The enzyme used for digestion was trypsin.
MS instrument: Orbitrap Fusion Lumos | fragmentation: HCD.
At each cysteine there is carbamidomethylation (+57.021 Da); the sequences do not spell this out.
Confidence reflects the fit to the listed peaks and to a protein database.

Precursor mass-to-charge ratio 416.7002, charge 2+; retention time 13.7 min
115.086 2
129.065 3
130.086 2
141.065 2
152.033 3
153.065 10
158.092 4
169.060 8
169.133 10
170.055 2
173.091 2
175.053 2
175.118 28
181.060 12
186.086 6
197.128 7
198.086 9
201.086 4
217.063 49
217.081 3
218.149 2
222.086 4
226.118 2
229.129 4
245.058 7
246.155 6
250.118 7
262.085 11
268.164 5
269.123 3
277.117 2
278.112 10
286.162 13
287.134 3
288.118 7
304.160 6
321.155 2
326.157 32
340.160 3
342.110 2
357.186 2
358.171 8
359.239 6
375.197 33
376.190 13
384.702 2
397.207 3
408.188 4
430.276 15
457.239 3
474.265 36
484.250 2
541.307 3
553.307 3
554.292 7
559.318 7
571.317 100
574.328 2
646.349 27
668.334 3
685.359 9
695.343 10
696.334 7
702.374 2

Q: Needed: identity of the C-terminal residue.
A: It is arginine (R).

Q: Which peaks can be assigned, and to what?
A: y1 +R 175.118; y2 +E 304.160; y3 +A 375.197; y4 +V 474.265; y5 +P 571.317; y5^2 286.162; y6 +N 685.359; b2 +M[Oxidation]N 262.085; y1-NH3 158.092; y2-NH3 287.134; y3-H2O 357.186; y3-NH3 358.171; y4-NH3 457.239; y5-H2O 553.307; y5-NH3 554.292; y6-NH3 668.334; b2-CH4SO 198.086; b2-NH3 245.058; b3-NH3 342.110; precursor-CH4SO^2 384.702; precursor-NH3^2 408.188; int(PV-CO) 169.133; int(AE-CO) 173.091; int(PV) 197.128; int(AE) 201.086; int(PVA) 268.164; int(PVAE) 397.207

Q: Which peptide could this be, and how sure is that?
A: M[Oxidation]NPVAER
Assignment confidence: confident

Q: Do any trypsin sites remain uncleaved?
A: The peptide contains none.

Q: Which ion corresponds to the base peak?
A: The peak at m/z 571.317 comes from y5, that is, the last 5 residues (PVAER), charge 1+.

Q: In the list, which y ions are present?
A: y1, y2, y3, y4, y5 and y6.

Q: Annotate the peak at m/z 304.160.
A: The m/z 304.160 peak is y2, meaning the last 2 residues (ER), charge 1+.